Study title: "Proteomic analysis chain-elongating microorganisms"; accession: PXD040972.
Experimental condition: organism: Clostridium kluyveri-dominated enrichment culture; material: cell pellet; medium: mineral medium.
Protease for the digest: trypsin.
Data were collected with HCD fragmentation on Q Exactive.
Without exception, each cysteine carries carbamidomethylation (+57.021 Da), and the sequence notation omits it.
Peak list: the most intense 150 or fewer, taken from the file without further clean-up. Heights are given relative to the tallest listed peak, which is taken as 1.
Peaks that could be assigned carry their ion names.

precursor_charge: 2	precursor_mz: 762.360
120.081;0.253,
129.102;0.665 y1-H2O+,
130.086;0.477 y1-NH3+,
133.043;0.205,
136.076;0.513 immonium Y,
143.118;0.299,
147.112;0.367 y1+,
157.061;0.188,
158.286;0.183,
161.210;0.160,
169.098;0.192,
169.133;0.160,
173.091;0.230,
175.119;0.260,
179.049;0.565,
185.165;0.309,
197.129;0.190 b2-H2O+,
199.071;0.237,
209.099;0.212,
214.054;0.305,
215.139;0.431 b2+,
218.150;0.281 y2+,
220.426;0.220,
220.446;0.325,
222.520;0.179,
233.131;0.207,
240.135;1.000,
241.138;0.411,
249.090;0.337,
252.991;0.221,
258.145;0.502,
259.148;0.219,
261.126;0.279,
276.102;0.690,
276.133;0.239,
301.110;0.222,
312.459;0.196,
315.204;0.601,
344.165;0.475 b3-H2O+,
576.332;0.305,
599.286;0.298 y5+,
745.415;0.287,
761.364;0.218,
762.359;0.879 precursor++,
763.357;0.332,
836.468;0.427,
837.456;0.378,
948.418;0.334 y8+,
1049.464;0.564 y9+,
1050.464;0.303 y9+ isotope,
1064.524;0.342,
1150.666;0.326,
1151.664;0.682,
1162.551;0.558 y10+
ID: ITM(ox)LTAYDYSMAK
ID confidence: 0.99
Elemental formula: C67H106N14O22S2 | Calculated mass: 1522.7048 Da | Bonds covered: 7 of 12 | Precursor neutral mass: 1522.705 Da